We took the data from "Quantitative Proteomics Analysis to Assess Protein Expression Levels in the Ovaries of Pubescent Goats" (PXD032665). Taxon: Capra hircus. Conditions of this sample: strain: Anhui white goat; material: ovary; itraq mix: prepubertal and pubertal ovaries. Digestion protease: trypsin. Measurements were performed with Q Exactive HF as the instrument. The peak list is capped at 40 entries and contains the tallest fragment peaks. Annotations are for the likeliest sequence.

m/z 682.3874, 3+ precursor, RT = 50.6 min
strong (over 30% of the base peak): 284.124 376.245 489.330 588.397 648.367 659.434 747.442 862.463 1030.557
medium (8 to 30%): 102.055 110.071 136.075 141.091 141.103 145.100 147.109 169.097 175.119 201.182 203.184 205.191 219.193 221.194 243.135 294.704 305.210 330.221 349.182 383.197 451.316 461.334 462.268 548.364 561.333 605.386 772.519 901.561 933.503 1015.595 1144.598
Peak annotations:
- 175.119: y1 +R
- 349.182: y3 +SS
- 462.268: y4 +I
- 561.333: y5 +V
- 648.367: y6 +S
- 747.442: y7 +V
- 862.463: y8 +D
- 933.503: y9 +A
- 1030.557: y10 +P
- 1144.598: y11 +N
- 376.245: b1 +(+304.21)-A
- 489.330: b2 +I
- 588.397: b3 +V
- 659.434: b4 +A
- 772.519: b5 +I
- 901.561: b6 +E
- 1015.595: b7 +N
- 461.334: a2
- 141.103: internal PA-CO
- 169.097: internal PA
- 243.135: internal IE
- 284.124: internal PAD
- 102.055: Imm-E
- 305.210: cleaved tag
Potential peptides:
1. (+304.21)-AIVAIENPADVSVISSR - high, 99%
Elemental formula: C82[13C]7H153N24[15N]O29
Monoisotopic mass: 2044.1471 Da
Explained intensity: 76%
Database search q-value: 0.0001
Order not fixed by the main ion series: none